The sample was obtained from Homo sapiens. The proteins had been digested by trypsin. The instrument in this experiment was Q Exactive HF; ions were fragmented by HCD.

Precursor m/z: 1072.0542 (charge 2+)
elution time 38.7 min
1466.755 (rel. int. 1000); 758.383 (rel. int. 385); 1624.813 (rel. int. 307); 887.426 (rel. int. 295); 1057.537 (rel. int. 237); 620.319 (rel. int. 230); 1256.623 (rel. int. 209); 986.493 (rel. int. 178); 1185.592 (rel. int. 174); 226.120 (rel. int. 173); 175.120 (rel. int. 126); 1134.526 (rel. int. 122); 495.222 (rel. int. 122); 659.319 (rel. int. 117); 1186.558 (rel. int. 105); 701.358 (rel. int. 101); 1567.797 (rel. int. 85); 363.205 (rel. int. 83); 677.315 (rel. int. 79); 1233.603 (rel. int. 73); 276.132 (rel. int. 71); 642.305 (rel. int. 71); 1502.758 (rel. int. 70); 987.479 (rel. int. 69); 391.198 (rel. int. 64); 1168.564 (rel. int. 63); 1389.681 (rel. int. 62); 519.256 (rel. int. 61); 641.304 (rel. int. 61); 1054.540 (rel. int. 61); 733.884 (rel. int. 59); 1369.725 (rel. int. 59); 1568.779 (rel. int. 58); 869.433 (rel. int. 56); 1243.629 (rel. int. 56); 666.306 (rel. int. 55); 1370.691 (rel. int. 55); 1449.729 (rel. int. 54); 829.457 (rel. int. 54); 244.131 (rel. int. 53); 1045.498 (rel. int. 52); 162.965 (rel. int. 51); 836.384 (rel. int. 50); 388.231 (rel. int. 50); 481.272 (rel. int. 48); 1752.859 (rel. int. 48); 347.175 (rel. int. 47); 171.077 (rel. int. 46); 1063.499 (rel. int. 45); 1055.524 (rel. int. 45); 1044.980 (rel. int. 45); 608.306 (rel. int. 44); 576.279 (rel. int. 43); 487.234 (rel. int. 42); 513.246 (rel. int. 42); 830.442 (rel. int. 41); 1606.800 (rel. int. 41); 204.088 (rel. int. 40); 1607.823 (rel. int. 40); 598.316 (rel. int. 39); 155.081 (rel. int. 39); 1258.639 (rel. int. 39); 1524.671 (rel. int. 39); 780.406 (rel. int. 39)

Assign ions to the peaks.
175.120: y1 +R
388.231: y3 +NV
701.358: y6 +PSE
758.383: y7 +G
887.426: y8 +E
986.493: y9 +V
1057.537: y10 +A
1185.592: y11 +Q
1256.623: y12 +A
1369.725: y13 +L
1466.755: y14 +P
733.884: y14++
1567.797: y15 +T
1624.813: y16 +G
1752.859: y17 +Q
244.131: b3 +ATA
391.198: b4 +F
519.256: b5 +Q
576.279: b6 +G
677.315: b7 +T
1168.564: y11-NH3
1449.729: y14-NH3
1606.800: y16-H2O
1607.823: y16-NH3
155.081: b2-H2O
226.120: b3-H2O
659.319: b7-H2O
363.205: a4
276.132: int(FQ)

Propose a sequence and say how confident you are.
1) ATAFQGTPLAQAVEGPSENVR: high